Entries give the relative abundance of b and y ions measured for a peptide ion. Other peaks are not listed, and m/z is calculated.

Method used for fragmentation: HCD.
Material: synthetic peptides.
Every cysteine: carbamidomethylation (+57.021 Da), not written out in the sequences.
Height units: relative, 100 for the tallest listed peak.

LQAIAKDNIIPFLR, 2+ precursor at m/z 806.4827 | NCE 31
[1437.846,1] b13
[1370.815,23] y12
[1299.778,13] y11
[1186.694,54] y10
[1115.657,34] y9
[1080.641,9] b10
[987.562,46] y8
[967.557,6] b9
[872.535,25] y7
[854.473,4] b8
[758.492,7] y6
[749.941,11] y13²⁺
[740.430,7] b7
[685.911,32] y12²⁺
[650.393,11] y11²⁺
[645.408,22] y5
[625.403,2] b6
[593.851,12] y10²⁺
[558.332,9] y9²⁺
[532.324,74] y4
[497.308,7] b5
[435.271,2] y3
[426.271,15] b4
[313.187,100] b3
[288.203,2] y2
[242.150,59] b2
[175.119,12] y1

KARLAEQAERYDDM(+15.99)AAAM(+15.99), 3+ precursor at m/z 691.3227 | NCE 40
[997.543,4] b9
[918.439,4] b16²⁺
[882.920,3] b15²⁺
[847.402,11] b14²⁺
[797.463,3] b7
[773.884,95] b13²⁺
[716.371,25] b12²⁺
[669.404,7] b6
[577.325,5] b10²⁺
[540.362,2] b5
[499.275,2] b9²⁺
[399.235,2] b7²⁺
[356.240,5] b3
[335.206,2] b6²⁺
[308.127,3] y3
[237.090,46] y2
[166.053,100] y1

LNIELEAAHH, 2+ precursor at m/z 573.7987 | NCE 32
[1033.506,4] y9
[919.463,23] y8
[806.379,38] y7
[677.337,37] y6
[564.253,23] y5
[517.257,4] y9²⁺
[470.261,8] b4
[460.235,6] y8²⁺
[435.210,16] y4
[403.693,1] y7²⁺
[364.173,8] y3
[341.218,12] b3
[339.172,2] y6²⁺
[293.136,16] y2
[228.134,100] b2
[156.077,16] y1

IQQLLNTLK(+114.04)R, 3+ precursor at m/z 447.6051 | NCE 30
[971.600,7] y7
[858.516,20] y6
[745.432,87] y5
[631.389,74] y4
[530.341,82] y3
[483.293,45] b4
[417.257,100] y2
[370.208,71] b3
[265.674,10] y3²⁺
[242.150,62] b2
[175.119,58] y1